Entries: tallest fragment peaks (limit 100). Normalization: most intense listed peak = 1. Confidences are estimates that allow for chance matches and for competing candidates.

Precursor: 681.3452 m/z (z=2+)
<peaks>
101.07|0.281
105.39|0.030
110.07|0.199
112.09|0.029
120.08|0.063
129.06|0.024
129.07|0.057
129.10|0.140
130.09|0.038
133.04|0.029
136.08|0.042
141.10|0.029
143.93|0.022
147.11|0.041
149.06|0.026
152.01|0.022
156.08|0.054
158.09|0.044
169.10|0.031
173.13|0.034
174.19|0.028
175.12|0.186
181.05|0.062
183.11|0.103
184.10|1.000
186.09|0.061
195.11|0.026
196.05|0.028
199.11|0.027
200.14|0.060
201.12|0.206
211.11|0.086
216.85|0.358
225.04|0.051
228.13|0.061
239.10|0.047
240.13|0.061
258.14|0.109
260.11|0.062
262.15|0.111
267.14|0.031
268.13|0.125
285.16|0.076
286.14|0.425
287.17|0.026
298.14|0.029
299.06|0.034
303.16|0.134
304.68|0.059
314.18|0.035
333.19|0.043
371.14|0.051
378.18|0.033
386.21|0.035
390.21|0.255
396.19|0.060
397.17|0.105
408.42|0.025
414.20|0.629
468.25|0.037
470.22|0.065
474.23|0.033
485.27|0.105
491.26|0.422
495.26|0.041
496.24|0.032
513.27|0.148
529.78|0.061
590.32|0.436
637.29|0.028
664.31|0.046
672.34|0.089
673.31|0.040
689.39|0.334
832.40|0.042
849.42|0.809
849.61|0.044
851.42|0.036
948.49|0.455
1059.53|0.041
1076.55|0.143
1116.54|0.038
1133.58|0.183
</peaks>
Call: K[Succinyl]GQVC[Carbamidomethyl]VVTGASR [0.90]
Mods: succinylation on K1 and carbamidomethylation on C5; Formula: C55H96N18O20S; Share of listed intensity explained: 65%; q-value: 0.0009; Protein match: Dehydrogenase/reductase SDR family member 1 (Dhrs1, Q99L04); Position in protein: 6-17; Observed mass: 1360.676 Da; Specificity: one end was not made by the enzyme; Order not shown by the fragments: none
Interpreted peaks:
m/z 101.07: Imm-Q
m/z 112.09: Imm-R-NH3
m/z 129.07: int GA
m/z 133.04: Imm-C(cam)
m/z 158.09: y(1)-NH3
m/z 175.12: y(1)
m/z 186.09: int GQ
m/z 200.14: int QV-CO
m/z 201.12: a(1)
m/z 228.13: int QV
m/z 258.14: a(2)
m/z 260.11: int VC[Carbamidomethyl]
m/z 262.15: y(2)
m/z 268.13: b(2)-H2O
m/z 285.16: int GQV
m/z 286.14: b(2)
m/z 333.19: y(3)
m/z 378.18: b(6)-NH3++
m/z 386.21: a(3)
m/z 390.21: y(4)
m/z 396.19: b(3)-H2O
m/z 397.17: b(3)-NH3
m/z 414.20: b(3)
m/z 474.23: y(5)-NH3
m/z 485.27: a(4)
m/z 491.26: y(5)
m/z 495.26: b(4)-H2O
m/z 496.24: b(4)-NH3
m/z 513.27: b(4)
m/z 590.32: y(6)
m/z 672.34: prec-H2O++
m/z 689.39: y(7)
m/z 832.40: y(8)-NH3
m/z 849.42: y(8)
m/z 948.49: y(9)
m/z 1059.53: y(10)-NH3
m/z 1076.55: y(10)
m/z 1116.54: y(11)-NH3
m/z 1133.58: y(11)

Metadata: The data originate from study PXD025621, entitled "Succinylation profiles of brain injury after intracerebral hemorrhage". The analysed material came from Mus musculus. Recorded for this sample: strain: C57BL/6; material: brain tissue; treatment: sham (saline injection); time: 3 days after surgery; extract: succinyllysine-enriched peptides. Protease: trypsin. The fragmentation method was HCD, and the measurements were made on Q Exactive HF.